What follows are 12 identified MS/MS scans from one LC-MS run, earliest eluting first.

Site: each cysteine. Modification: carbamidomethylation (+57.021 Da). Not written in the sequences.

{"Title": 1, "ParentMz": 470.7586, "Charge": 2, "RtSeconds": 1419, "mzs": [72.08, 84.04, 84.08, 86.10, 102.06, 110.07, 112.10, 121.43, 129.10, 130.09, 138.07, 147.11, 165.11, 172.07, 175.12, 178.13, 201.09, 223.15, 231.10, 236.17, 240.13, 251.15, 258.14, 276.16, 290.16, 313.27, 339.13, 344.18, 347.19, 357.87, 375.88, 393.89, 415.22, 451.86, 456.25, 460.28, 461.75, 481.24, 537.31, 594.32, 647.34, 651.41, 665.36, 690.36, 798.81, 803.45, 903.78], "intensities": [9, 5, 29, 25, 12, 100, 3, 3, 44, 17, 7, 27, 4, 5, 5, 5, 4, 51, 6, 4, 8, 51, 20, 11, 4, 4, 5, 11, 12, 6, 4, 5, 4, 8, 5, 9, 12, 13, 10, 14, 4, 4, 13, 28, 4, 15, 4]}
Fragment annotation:
| m/z | ion |
|---|---|
| 147.11 | y1 +K |
| 276.16 | y2 +E |
| 347.19 | y3 +A |
| 460.28 | y4 +L |
| 690.36 | y6 +TE |
| 803.45 | y7 +L |
| 251.15 | b2 +HL |
| 481.24 | b4 +TE |
| 594.32 | b5 +L |
| 665.36 | b6 +A |
| 129.10 | y1-H2O |
| 130.09 | y1-NH3 |
| 258.14 | y2-H2O |
| 647.34 | b6-H2O |
| 223.15 | a2 |
| 461.75 | precursor-H2O^2+ |
| 201.09 | internal AE |
| 231.10 | internal TE |
| 344.18 | internal LTE |
| 415.22 | internal TELA |
| 84.04 | immonium E-H2O |
| 84.08 | immonium K-NH3 |
| 86.10 | immonium L/I |
| 102.06 | immonium E |
| 110.07 | immonium H |
Top hit: HLTELAEK
Confidence: firm, 99%
Intensity explained: 82%; Order not fixed by the main ion series: T3-E4

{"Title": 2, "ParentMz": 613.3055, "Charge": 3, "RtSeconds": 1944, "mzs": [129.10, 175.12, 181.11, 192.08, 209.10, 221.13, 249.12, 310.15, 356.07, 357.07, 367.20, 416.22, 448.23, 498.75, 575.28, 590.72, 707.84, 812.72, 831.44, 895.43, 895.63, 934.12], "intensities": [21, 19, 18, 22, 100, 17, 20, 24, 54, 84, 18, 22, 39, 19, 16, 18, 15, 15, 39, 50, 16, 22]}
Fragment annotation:
| m/z | ion |
|---|---|
| 175.12 | y1 +R |
| 895.43 | y7 |
| 448.23 | y7^2+ |
| 498.75 | y8^2+ +T |
| 209.10 | b2 +AH |
| 310.15 | b3 +T |
| 831.44 | y7-CH4SO |
| 416.22 | y7-CH4SO^2+ |
| 181.11 | a2 |
| 221.13 | internal TF-CO |
| 249.12 | internal TF |
Top hit: AHTFVTGQTPAM(+15.99)KYNR
Confidence: good, 90%
Intensity explained: 55%; Order not fixed by the main ion series: A1-H2, F4-Q8, P10-N15

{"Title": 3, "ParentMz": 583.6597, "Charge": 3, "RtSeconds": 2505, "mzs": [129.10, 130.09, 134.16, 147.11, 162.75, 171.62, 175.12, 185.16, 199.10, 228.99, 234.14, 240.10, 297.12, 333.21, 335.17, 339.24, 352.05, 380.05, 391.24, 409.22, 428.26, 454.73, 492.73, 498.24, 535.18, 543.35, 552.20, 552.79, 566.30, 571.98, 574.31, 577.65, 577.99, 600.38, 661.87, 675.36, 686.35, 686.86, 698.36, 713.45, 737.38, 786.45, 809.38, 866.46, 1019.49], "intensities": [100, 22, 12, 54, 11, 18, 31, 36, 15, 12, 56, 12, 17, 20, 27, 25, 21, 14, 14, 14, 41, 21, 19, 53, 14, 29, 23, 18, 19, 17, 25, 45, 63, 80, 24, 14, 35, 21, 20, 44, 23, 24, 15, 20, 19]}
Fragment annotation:
| m/z | ion |
|---|---|
| 147.11 | y1 +K |
| 234.14 | y2 +S |
| 333.21 | y3 +V |
| 543.35 | y5 +PL |
| 600.38 | y6 +G |
| 713.45 | y7 +I |
| 661.87 | y12^2+ |
| 454.73 | b9^2+ |
| 129.10 | y1-H2O |
| 130.09 | y1-NH3 |
| 240.10 | b3-NH3 |
| 297.12 | b4-NH3 |
| 409.22 | b5-H2O |
| 675.36 | b7-NH3 |
| 1019.49 | b10-NH3 |
| 566.30 | b11-H2O^2+ |
| 577.65 | precursor-H2O^3+ |
| 577.99 | precursor-NH3^3+ |
Top hit: QGAGLHKDTQIGPLVSK
Confidence: firm, 99%
Intensity explained: 52%; Order not fixed by the main ion series: Q1-L5, H6-T9, P13-L14

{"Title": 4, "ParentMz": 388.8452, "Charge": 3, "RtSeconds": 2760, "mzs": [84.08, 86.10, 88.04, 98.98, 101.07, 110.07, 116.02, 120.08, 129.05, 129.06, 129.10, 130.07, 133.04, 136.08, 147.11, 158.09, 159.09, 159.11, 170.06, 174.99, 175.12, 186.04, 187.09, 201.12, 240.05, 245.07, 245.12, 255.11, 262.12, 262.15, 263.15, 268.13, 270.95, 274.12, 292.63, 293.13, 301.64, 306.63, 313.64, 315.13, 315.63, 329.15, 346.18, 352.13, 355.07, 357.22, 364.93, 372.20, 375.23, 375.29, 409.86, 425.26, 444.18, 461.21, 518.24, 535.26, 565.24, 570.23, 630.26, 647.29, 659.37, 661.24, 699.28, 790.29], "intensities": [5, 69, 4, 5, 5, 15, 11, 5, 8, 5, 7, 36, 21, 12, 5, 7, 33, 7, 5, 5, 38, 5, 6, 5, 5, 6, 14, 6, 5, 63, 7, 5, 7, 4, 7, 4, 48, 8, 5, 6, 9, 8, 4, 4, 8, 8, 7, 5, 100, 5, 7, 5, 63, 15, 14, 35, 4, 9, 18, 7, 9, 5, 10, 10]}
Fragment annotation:
| m/z | ion |
|---|---|
| 175.12 | y1 +R |
| 262.15 | y2 +S |
| 375.23 | y3 +I |
| 535.26 | y4 +C |
| 268.13 | y4^2+ |
| 329.15 | b3 +DRG |
| 444.18 | b4 +D |
| 630.26 | b5 +W |
| 315.63 | b5^2+ |
| 790.29 | b6 +C |
| 158.09 | y1-NH3 |
| 245.12 | y2-NH3 |
| 357.22 | y3-H2O |
| 518.24 | y4-NH3 |
| 255.11 | b2-NH3 |
| 306.63 | b5-H2O^2+ |
| 88.04 | a1 |
| 201.12 | internal IS |
| 274.12 | internal CI |
| 86.10 | immonium L/I |
| 133.04 | immonium C(cam) |
| 159.09 | immonium W |
Top hit: DRGDWCISR
Confidence: firm, 99%
Intensity explained: 61%; Order not fixed by the main ion series: D1-G3

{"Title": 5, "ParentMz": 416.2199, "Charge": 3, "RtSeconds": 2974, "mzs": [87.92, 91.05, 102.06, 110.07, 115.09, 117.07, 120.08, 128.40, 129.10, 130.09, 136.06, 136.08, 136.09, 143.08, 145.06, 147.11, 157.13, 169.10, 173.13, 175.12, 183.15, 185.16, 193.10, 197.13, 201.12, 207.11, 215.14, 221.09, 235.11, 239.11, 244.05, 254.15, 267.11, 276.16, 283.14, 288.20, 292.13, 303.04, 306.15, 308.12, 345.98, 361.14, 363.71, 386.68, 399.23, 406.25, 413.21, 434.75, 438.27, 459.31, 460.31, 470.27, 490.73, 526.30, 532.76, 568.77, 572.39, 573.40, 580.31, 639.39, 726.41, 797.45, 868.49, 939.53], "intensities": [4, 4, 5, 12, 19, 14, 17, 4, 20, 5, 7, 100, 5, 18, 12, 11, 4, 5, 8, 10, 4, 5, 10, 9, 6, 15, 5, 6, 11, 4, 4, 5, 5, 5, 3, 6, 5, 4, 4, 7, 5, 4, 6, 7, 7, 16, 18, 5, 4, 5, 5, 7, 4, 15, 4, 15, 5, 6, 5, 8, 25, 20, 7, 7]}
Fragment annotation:
| m/z | ion |
|---|---|
| 147.11 | y1 +K |
| 276.16 | y2 +E |
| 413.21 | y3 +H |
| 207.11 | y3^2+ |
| 526.30 | y4 +L |
| 639.39 | y5 +I |
| 726.41 | y6 +S |
| 363.71 | y6^2+ |
| 797.45 | y7 +A |
| 399.23 | y7^2+ |
| 868.49 | y8 +A |
| 434.75 | y8^2+ |
| 939.53 | y9 +A |
| 470.27 | y9^2+ |
| 580.31 | y11^2+ +GY |
| 145.06 | b2 +SG |
| 308.12 | b3 +Y |
| 129.10 | y1-H2O |
| 130.09 | y1-NH3 |
| 117.07 | a2 |
| 115.09 | internal AA-CO |
| 143.08 | internal AA |
| 173.13 | internal SI-CO |
| 193.10 | internal GY-CO |
| 201.12 | internal SI |
| 221.09 | internal GY |
| 235.11 | internal YA |
| 239.11 | internal HE-CO |
| 267.11 | internal HE |
| 292.13 | internal GYA |
| 306.15 | internal YAA |
| 102.06 | immonium E |
| 110.07 | immonium H |
| 136.08 | immonium Y |
Top hit: SGYAAASILHEK
Confidence: firm, 99%
Intensity explained: 70%; Order not fixed by the main ion series: none

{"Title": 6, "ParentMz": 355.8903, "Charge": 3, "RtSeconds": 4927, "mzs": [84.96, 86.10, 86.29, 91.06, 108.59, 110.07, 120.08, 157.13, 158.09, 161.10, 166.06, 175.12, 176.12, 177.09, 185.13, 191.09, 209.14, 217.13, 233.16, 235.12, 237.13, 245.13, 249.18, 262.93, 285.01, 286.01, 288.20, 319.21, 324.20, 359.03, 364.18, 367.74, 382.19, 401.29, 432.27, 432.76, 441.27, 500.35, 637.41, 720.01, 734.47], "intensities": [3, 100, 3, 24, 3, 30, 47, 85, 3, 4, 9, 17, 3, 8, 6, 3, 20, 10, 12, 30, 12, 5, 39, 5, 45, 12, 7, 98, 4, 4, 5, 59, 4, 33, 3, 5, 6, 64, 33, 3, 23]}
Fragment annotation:
| m/z | ion |
|---|---|
| 175.12 | y1 +R |
| 288.20 | y2 +L |
| 401.29 | y3 +L |
| 500.35 | y4 +V |
| 637.41 | y5 +H |
| 319.21 | y5^2+ |
| 734.47 | y6 +P |
| 367.74 | y6^2+ |
| 441.27 | y7^2+ +F |
| 185.13 | b2 +AL |
| 158.09 | y1-NH3 |
| 157.13 | a2 |
| 209.14 | internal HV-CO |
| 217.13 | internal FP-CO |
| 235.12 | internal PH |
| 237.13 | internal HV |
| 245.13 | internal FP |
| 382.19 | internal FPH |
| 86.10 | immonium L/I |
| 110.07 | immonium H |
| 120.08 | immonium F |
Top hit: ALFPHVLLR
Confidence: firm, 99%
Intensity explained: 78%; Order not fixed by the main ion series: A1-L2

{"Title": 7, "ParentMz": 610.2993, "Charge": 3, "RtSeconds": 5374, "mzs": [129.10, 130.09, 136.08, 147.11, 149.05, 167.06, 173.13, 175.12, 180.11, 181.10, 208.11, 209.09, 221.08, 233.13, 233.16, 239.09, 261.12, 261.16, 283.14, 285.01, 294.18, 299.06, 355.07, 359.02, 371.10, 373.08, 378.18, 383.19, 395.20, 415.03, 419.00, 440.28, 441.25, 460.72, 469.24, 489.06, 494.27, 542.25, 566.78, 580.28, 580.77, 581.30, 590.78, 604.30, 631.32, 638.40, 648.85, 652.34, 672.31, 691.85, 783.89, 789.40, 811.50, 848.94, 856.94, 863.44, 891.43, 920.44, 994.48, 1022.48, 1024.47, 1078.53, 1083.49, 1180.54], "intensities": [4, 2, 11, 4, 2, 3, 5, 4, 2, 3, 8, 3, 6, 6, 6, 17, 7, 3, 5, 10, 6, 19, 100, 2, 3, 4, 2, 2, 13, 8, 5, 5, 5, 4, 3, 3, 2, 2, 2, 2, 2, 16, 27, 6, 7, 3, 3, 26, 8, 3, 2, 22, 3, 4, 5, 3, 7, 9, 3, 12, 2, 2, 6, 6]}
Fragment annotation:
| m/z | ion |
|---|---|
| 175.12 | y1 +R |
| 395.20 | y3 +YG |
| 494.27 | y4 +V |
| 581.30 | y5 +S |
| 652.34 | y6 +A |
| 789.40 | y7 +H |
| 920.44 | y8 +M |
| 460.72 | y8^2+ |
| 1083.49 | y9 +Y |
| 542.25 | y9^2+ |
| 1180.54 | y10 +P |
| 590.78 | y10^2+ |
| 672.31 | y11^2+ +Y |
| 378.18 | y3-NH3 |
| 208.11 | b2-H2O |
| 209.09 | b2-NH3 |
| 469.24 | b4-NH3 |
| 631.32 | b5-H2O |
| 891.43 | b7-H2O |
| 1022.48 | b8-H2O |
| 580.28 | b9-H2O^2+ |
| 580.77 | b9-NH3^2+ |
| 604.30 | precursor-H2O^3+ |
| 233.13 | internal YP-CO |
| 261.12 | internal YP |
| 136.08 | immonium Y |
Top hit: QPIFYPYMHASVYGR
Confidence: firm, 99%
Intensity explained: 45%; Order not fixed by the main ion series: Q1-F4, Y13-G14

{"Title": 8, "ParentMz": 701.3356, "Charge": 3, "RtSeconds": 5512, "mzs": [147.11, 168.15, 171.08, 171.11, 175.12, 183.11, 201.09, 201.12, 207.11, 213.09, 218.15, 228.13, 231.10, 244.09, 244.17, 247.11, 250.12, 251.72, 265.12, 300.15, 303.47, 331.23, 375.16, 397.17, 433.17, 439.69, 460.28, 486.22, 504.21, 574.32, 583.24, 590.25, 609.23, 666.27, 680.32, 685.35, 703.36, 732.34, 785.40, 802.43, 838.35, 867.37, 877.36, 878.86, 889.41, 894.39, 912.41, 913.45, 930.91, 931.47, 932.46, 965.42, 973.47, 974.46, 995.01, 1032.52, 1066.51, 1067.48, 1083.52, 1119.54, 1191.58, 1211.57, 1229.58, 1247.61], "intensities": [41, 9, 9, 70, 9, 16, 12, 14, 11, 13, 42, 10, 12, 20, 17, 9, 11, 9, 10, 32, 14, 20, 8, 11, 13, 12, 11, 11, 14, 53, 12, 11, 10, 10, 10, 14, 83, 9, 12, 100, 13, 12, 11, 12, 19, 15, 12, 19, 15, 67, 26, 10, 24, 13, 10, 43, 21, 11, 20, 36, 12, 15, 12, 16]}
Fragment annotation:
| m/z | ion |
|---|---|
| 147.11 | y1 +K |
| 218.15 | y2 +A |
| 331.23 | y3 +L |
| 460.28 | y4 +E |
| 574.32 | y5 +N |
| 703.36 | y6 +E |
| 802.43 | y7 +V |
| 931.47 | y8 +E |
| 1032.52 | y9 +T |
| 1119.54 | y10 +S |
| 1247.61 | y12 +GA |
| 171.11 | b2 +VA |
| 300.15 | b3 +E |
| 912.41 | b9 |
| 201.12 | y2-NH3 |
| 685.35 | y6-H2O |
| 785.40 | y7-NH3 |
| 913.45 | y8-H2O |
| 894.39 | b9-H2O |
| 201.09 | internal AE |
| 213.09 | internal TE-H2O |
| 231.10 | internal TE |
| 244.09 | internal EN |
| 486.22 | internal ENEL |
Top hit: VAEYGTSFGASTEVENELAK
Confidence: firm, 99%
Intensity explained: 60%; Order not fixed by the main ion series: V1-A2, Y4-F8

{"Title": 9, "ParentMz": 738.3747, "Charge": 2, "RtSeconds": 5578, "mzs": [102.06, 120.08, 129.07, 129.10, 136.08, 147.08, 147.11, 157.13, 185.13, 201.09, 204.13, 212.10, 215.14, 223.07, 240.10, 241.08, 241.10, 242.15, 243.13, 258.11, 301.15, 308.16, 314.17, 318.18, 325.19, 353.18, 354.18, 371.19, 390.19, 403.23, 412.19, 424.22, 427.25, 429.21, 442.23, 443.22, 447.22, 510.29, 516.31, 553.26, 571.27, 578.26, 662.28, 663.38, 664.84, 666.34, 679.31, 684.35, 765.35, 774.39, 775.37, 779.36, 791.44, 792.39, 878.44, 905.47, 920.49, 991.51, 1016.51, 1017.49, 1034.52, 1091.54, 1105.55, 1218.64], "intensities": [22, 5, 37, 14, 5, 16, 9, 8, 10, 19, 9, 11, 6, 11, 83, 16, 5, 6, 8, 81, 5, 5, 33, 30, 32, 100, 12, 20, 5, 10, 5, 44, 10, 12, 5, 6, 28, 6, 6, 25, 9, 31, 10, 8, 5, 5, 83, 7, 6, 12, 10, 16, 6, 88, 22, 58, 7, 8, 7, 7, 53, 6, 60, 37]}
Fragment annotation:
| m/z | ion |
|---|---|
| 147.11 | y1 +K |
| 204.13 | y2 +G |
| 318.18 | y3 +N |
| 447.22 | y4 +E |
| 578.26 | y5 +M |
| 679.31 | y6 +T |
| 792.39 | y7 +I |
| 905.47 | y8 +I |
| 1034.52 | y9 +E |
| 1105.55 | y10 +A |
| 1218.64 | y11 +L |
| 258.11 | b2 +EQ |
| 371.19 | b3 +L |
| 442.23 | b4 +A |
| 571.27 | b5 +E |
| 684.35 | b6 +I |
| 129.10 | y1-H2O |
| 301.15 | y3-NH3 |
| 429.21 | y4-H2O |
| 662.28 | y6-NH3 |
| 775.37 | y7-NH3 |
| 1016.51 | y9-H2O |
| 1017.49 | y9-NH3 |
| 664.84 | y12-H2O^2+ |
| 240.10 | b2-H2O |
| 241.08 | b2-NH3 |
| 353.18 | b3-H2O |
| 424.22 | b4-H2O |
| 553.26 | b5-H2O |
| 666.34 | b6-H2O |
| 102.06 | a1 |
| 157.13 | internal LA-CO |
| 185.13 | internal LA |
| 201.09 | internal AE |
| 215.14 | internal IT |
| 242.15 | internal QL |
| 243.13 | internal EI |
| 314.17 | internal LAE |
| 427.25 | internal LAEI |
Top hit: EQLAEIITMENGK
Confidence: firm, 99%
Intensity explained: 80%; Order not fixed by the main ion series: E1-Q2
Looks chimeric with: LGEHNIDVLEGNEQFINAAK (3+, m/z 737.71): y4 403.23, y5 516.31, y6 663.38, b7 779.36, y7 791.44, b8 878.44, y8 920.49, y10 1091.54

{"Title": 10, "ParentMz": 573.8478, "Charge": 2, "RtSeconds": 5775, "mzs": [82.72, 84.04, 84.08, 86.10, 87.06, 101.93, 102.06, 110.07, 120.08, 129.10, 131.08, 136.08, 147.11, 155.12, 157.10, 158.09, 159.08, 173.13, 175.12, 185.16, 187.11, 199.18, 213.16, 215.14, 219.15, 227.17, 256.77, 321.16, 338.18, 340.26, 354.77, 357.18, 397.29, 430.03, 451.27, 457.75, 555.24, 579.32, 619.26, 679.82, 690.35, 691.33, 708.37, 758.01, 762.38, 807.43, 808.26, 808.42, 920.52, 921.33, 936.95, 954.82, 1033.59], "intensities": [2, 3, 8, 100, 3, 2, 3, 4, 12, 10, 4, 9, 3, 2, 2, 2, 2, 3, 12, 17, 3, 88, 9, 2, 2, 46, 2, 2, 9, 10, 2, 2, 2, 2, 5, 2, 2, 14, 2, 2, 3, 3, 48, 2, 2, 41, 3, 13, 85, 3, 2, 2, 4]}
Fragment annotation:
| m/z | ion |
|---|---|
| 175.12 | y1 +R |
| 338.18 | y2 +Y |
| 451.27 | y3 +I |
| 579.32 | y4 +Q |
| 708.37 | y5 +E |
| 807.43 | y6 +V |
| 920.52 | y7 +L |
| 1033.59 | y8 +I |
| 227.17 | b2 +LI |
| 340.26 | b3 +L |
| 158.09 | y1-NH3 |
| 321.16 | y2-NH3 |
| 691.33 | y5-NH3 |
| 199.18 | a2 |
| 185.16 | internal LV-CO |
| 213.16 | internal LV |
| 357.18 | internal VEQ |
| 84.04 | immonium E-H2O |
| 86.10 | immonium L/I |
| 102.06 | immonium E |
| 136.08 | immonium Y |
Top hit: LILVEQIYR
Confidence: firm, 99%
Intensity explained: 83%; Order not fixed by the main ion series: none

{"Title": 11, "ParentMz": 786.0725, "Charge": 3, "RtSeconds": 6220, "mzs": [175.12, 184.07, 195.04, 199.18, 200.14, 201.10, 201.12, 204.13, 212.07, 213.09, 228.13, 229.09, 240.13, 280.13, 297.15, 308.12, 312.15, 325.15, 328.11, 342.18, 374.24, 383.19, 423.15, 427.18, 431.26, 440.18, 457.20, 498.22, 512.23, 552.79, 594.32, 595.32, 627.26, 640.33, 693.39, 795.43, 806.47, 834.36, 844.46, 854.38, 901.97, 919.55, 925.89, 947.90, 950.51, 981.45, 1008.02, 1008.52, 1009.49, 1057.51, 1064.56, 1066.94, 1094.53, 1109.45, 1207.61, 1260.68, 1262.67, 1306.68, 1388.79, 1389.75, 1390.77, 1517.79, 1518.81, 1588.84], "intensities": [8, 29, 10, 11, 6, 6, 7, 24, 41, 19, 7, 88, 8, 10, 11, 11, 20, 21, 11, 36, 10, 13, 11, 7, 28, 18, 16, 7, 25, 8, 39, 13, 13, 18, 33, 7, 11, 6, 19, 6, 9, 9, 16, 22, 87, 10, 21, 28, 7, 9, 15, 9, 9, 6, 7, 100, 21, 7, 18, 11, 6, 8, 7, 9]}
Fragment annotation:
| m/z | ion |
|---|---|
| 204.13 | y2 +GK |
| 374.24 | y4 +GI |
| 431.26 | y5 +G |
| 594.32 | y6 +Y |
| 693.39 | y7 +V |
| 806.47 | y8 +I |
| 919.55 | y9 +L |
| 1260.68 | y12 +PED |
| 1388.79 | y13 +K |
| 1588.84 | y15 +AE |
| 844.46 | y16^2+ +V |
| 901.97 | y17^2+ +D |
| 950.51 | y18^2+ +P |
| 1008.02 | y19^2+ +D |
| 1064.56 | y20^2+ +L |
| 229.09 | b2 +NN |
| 342.18 | b3 +L |
| 457.20 | b4 +D |
| 212.07 | b2-NH3 |
| 325.15 | b3-NH3 |
| 440.18 | b4-NH3 |
| 201.10 | a2 |
| 200.14 | internal NL-CO |
| 213.09 | internal DP |
| 228.13 | internal NL |
| 312.15 | internal PDV |
| 328.11 | internal DPD |
| 383.19 | internal PDVA |
| 427.18 | internal DPDV |
| 512.23 | internal PDVAE |
| 640.33 | internal PDVAEK |
| 1008.52 | y19^2+ isotope |
Top hit: NNLDPDVAEKPEDLIVYGGIGK
Confidence: firm, 99%
Intensity explained: 71%; Order not fixed by the main ion series: A8-E9, P11-D13, G19-I20, G21-K22

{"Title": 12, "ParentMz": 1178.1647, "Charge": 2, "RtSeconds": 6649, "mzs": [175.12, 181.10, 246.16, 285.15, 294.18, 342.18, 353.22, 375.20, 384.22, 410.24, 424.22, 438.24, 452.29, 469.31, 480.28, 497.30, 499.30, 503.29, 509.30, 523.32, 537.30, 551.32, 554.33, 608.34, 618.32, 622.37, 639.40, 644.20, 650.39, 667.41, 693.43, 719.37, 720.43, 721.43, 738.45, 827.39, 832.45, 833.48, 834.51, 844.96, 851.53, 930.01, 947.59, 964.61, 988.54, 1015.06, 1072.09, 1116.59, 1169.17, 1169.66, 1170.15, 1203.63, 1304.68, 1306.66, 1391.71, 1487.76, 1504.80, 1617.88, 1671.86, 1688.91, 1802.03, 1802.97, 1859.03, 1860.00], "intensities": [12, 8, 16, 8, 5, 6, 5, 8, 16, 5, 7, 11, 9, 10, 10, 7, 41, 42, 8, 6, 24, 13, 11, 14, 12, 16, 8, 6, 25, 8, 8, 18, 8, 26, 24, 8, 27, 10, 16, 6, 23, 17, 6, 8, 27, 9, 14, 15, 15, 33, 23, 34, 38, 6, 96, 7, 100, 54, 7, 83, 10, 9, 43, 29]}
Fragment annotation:
| m/z | ion |
|---|---|
| 175.12 | y1 +R |
| 246.16 | y2 +A |
| 375.20 | y3 +E |
| 503.29 | y4 +K |
| 618.32 | y5 +D |
| 719.37 | y6 +T |
| 832.45 | y7 +L |
| 988.54 | y9 +GV |
| 1116.59 | y10 +Q |
| 1203.63 | y11 +S |
| 1304.68 | y12 +T |
| 1391.71 | y13 +S |
| 1504.80 | y14 +L |
| 1617.88 | y15 +I |
| 1688.91 | y16 +A |
| 844.96 | y16^2+ |
| 1859.03 | y18 +GI |
| 930.01 | y18^2+ |
| 1015.06 | y20^2+ +GL |
| 1072.09 | y21^2+ +N |
| 384.22 | b4 |
| 497.30 | b5 +L |
| 554.33 | b6 +G |
| 667.41 | b7 +I |
| 738.45 | b8 +A |
| 851.53 | b9 +I |
| 964.61 | b10 +L |
| 1487.76 | y14-NH3 |
| 480.28 | b5-NH3 |
| 537.30 | b6-NH3 |
| 650.39 | b7-NH3 |
| 720.43 | b8-H2O |
| 721.43 | b8-NH3 |
| 834.51 | b9-NH3 |
| 947.59 | b10-NH3 |
| 469.31 | a5 |
| 1169.17 | precursor-H2O^2+ |
| 1169.66 | precursor-NH3^2+ |
| 285.15 | internal LNG |
| 342.18 | internal NGLG |
Top hit: VLNGLGIAILSTSQGVLTDKEAR
Confidence: firm, 99%
Intensity explained: 78%; Order not fixed by the main ion series: V1-L2, G15-V16

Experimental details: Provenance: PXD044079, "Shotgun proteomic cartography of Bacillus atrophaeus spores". The sample under study is from Bacillus atrophaeus ATCC 9372. Sample details: strain: ATCC 9372; material: spores; extract: SDS-PAGE single band, trypsin digest. The peptides result from digestion with trypsin. The instrument in this experiment was Q Exactive HF.